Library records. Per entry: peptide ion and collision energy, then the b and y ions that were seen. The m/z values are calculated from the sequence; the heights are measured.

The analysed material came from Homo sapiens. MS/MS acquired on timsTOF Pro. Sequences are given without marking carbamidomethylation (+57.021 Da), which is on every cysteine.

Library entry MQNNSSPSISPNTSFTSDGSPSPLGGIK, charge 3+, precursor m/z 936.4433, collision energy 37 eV
374.1493 73 b3
384.7343 17 y8++
487.3239 6 y5
488.1922 100 b4
575.2242 46 b5
584.3766 6 y6
662.2562 6 b6
768.4614 52 y8
881.4363 65 y18++
912.5149 68 y10
924.9523 37 y19++
959.4251 85 b9
1027.5419 6 y11
1046.4572 15 b10
1073.5367 59 y22++
1114.5739 29 y12
1215.6216 45 y13

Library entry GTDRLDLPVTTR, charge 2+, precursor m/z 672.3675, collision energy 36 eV
377.2143 50 y3
573.3355 57 y5
658.3155 100 b6
686.4196 63 y6
771.3995 37 b7
801.4465 27 y7
914.5306 59 y8
1068.5684 35 b10
1169.6161 28 b11

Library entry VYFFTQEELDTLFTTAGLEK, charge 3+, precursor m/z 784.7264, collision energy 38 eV
263.1390 50 b2
276.1554 32 y2
389.2395 30 y3
410.2074 56 b3
433.7346 47 y8++
446.2609 35 y4
517.2980 56 y5
557.2758 69 b4
618.3457 23 y6
658.3235 34 b5
719.3772 65 y13++
719.3934 86 y7
786.3821 26 b6
866.4618 100 y8
915.4247 35 b7
979.5459 30 y9
1044.4673 16 b8
1045.5200 47 y18++
1195.6205 12 y11
1272.5782 15 b10
1373.6260 42 b11

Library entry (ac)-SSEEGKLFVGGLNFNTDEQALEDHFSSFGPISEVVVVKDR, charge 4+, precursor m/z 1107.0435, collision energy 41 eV
290.1459 100 y2
418.2408 80 y3
475.1671 36 b4
517.3093 46 y4
532.1885 62 b5
616.3777 46 y5
620.8666 77 y11++
623.8193 80 b12++
660.2835 38 b6
715.4461 68 y6
722.9116 48 y13++
754.3750 64 b14++
773.3676 43 b7
814.5145 34 y7
861.9203 80 b16++
883.4778 60 y16++
919.4338 32 b17++
920.4360 32 b8
1009.5207 70 y18++
1019.5044 39 b9
1030.5891 48 y9
1074.0420 36 y19++
1143.6732 36 y10
1166.1027 46 y21++
1240.7260 6 y11
1297.7474 6 y12
1360.6743 69 b13
1404.1434 58 b25++
1444.8158 28 y13
1533.2462 60 y27++

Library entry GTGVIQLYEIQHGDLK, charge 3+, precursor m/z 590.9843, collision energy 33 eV
260.1969 100 y2
349.1850 86 y6++
375.2238 58 y3
432.2453 100 y4
556.3090 31 b6
569.3042 75 y5
608.3220 70 y10++
697.3628 56 y6
728.8934 60 y12++
810.4468 65 y7
939.4894 57 y8
1102.5527 55 y9
1215.6368 77 y10

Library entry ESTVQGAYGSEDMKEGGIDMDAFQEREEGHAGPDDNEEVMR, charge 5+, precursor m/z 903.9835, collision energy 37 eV
318.1296 66 b3
417.1980 56 b4
545.2566 61 b5
552.7349 100 y9++
663.3130 30 y5
673.3151 46 b7
980.4319 7 b10
985.4189 87 y17++
1161.4841 22 y10
1232.5212 14 y11
1274.0361 49 b24++
1281.5347 54 y22++
1339.0481 33 y23++

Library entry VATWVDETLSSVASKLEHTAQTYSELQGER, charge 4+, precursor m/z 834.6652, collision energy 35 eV
272.1605 74 b3
304.1616 100 y2
458.2398 61 b4
489.2416 70 y4
557.3082 49 b5
602.3256 45 y5
691.8310 56 y12++
731.3682 39 y6
801.3777 44 b7
818.4003 34 y7
945.4713 88 y16++
981.4636 44 y8
988.9872 47 y17++
1024.5059 15 y18++
1082.5112 30 y9
1117.5560 34 y20++
1161.0720 40 y21++
1189.5735 36 b11
1210.5698 37 y10

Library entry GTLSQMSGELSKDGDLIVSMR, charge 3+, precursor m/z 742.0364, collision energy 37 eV
487.2511 48 b5
492.2599 42 y4
605.3439 54 y5
667.3608 66 y12++
705.3236 53 b7
731.8821 66 y13++
803.9089 70 y15++
833.4550 22 y7
869.4291 65 y16++
890.4764 86 y8
933.4584 64 y17++
976.9744 100 y18++
1033.5165 94 y19++
1220.6304 24 y11

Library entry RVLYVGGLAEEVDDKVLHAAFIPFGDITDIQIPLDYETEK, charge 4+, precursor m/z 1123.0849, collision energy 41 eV
276.1554 100 y2
377.2031 56 y3
497.7400 70 y8++
506.2457 19 y4
782.8907 61 y13++
784.3359 60 y6
994.4728 49 y8
997.5389 47 b18++
1047.5175 76 y18++
1107.5569 60 y9
1235.6154 37 y10
1564.7740 19 y13

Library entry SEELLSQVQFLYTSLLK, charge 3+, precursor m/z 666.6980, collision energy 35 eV
260.1969 60 y2
346.1245 59 b3
373.2809 54 y3
459.2086 62 b4
460.3130 67 y4
561.3607 100 y5
572.2926 86 b5
606.3553 67 y10++
659.3246 35 b6
724.4240 57 y6
787.3832 56 b7
837.5081 84 y7
886.4517 43 b8
984.5764 55 y8
1014.5102 47 b9
1112.6350 35 y9
1211.7035 9 y10
1426.7941 40 y12

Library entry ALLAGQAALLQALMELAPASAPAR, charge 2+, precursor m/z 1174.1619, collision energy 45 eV
414.2459 39 y4
554.3297 48 b6
572.3151 52 y6
669.3679 63 y7
696.4039 83 b8
740.4050 36 y8
809.4880 20 b9
853.4890 39 y9
922.5720 43 b10
982.5316 65 y10
1050.6306 18 b11
1113.5721 100 y11
1121.6677 37 b12
1297.6932 39 y13
1538.8359 8 y15